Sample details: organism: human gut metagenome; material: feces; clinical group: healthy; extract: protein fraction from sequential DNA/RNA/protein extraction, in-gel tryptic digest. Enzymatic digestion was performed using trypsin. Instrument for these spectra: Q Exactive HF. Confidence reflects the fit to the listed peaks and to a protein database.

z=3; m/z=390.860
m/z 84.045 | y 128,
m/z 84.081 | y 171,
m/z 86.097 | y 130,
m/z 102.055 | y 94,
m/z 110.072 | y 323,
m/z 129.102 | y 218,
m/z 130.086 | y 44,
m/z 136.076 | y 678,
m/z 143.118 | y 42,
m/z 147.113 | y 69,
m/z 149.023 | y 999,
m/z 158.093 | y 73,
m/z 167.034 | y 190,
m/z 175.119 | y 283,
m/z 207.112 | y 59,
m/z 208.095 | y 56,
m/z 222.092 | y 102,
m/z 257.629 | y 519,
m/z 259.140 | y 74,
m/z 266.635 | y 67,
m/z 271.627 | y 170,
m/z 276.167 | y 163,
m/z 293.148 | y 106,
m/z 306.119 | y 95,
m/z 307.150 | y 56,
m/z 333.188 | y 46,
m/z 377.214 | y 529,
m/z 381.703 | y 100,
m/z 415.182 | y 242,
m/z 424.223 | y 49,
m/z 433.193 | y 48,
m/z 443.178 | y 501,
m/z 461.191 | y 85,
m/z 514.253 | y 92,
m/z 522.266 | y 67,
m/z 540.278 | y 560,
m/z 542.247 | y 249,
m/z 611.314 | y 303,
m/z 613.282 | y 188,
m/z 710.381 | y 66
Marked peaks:
175.119 → y1 +R
276.167 → y2 +T
377.214 → y3 +T
540.278 → y4 +Y
611.314 → y5 +A
710.381 → y6 +V
424.223 → y7++ +H
461.191 → b4
158.093 → y1-NH3
259.140 → y2-NH3
522.266 → y4-H2O
306.119 → b3-H2O
443.178 → b4-H2O
222.092 → b4-H2O++
542.247 → b5-H2O
271.627 → b5-H2O++
613.282 → b6-H2O
102.055 → a1
433.193 → a4
84.045 → imm. E-H2O
110.072 → imm. H
136.076 → imm. Y
First choice: EGHHVAYTTR - 99%
Mods: none | Bond coverage: 7 of 9 | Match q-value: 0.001 | Measured neutral mass: 1169.558 Da | Peptide ends: one end was not made by the enzyme | Order not fixed by the main ion series: E1-H3